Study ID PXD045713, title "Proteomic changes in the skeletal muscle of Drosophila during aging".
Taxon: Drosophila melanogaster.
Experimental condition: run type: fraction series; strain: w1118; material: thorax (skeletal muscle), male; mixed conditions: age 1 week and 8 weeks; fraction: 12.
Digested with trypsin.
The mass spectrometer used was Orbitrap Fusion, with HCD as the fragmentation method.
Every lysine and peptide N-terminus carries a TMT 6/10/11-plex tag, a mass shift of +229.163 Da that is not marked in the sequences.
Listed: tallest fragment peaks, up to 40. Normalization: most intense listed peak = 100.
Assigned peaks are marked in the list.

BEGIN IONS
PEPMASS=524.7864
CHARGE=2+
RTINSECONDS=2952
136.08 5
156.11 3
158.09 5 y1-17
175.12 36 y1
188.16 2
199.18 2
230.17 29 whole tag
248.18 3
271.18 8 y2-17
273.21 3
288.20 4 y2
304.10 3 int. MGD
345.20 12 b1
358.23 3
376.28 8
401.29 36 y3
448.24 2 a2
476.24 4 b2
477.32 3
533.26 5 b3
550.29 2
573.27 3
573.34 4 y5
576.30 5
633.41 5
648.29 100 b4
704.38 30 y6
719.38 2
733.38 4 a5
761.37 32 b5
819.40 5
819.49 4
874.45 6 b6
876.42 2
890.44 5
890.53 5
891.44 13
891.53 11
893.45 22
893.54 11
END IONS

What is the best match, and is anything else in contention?
1) DMGDIIR | 99%

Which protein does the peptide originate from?
Holocytochrome c-type synthase (Cchl, Q9VD55), residues 141 to 147.